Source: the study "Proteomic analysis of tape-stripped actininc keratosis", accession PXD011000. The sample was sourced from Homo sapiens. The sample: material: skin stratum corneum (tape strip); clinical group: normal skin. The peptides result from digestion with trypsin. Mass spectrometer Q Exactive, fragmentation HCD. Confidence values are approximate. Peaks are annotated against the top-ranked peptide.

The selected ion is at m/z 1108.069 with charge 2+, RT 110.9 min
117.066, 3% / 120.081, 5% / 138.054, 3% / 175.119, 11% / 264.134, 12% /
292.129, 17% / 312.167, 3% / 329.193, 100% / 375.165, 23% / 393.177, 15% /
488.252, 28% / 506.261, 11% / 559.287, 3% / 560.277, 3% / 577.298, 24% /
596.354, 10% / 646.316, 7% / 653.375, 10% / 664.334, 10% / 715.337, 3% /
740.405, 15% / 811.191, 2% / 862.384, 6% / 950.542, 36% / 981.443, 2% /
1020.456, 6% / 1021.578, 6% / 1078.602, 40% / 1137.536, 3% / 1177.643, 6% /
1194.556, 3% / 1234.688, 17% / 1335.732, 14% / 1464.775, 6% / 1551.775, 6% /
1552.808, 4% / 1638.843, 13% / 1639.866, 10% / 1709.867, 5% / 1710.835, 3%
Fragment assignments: y1+ +R = 175.119 | y3+ +PG = 329.193 | y6+ +PGI = 596.354 | y7+ +G = 653.375 | y8+ +S = 740.405 | y10+ +PI = 950.542 | y11+ +A = 1021.578 | y12+ +G = 1078.602 | y14+ +GV = 1234.688 | y15+ +T = 1335.732 | y16+ +E = 1464.775 | y18+ +SS = 1638.843 | y19+ +A = 1709.867 | b2+ +[+57.0215]-SF = 292.129 | b3+ +T = 393.177 | b4+ +L = 506.261 | b5+ +A = 577.298 | b6+ +S = 664.334 | b9+ +SET = 981.443 | b11+ +GV = 1137.536 | b12+ +G = 1194.556 | y3-NH3+ = 312.167 | b3-H2O+ = 375.165 | b4-H2O+ = 488.252 | b5-H2O+ = 559.287 | b6-H2O+ = 646.316 | b8-H2O+ = 862.384 | b10-H2O+ = 1020.456 | a1+ = 117.066 | a2+ = 264.134 | imm. F = 120.081
Best match: [+57.0215]-SFTLASSETGVGAPISGPGIPGR
Conf.: low, 55%
Lower-ranked matches: -
Observed mass: 2214.123 Da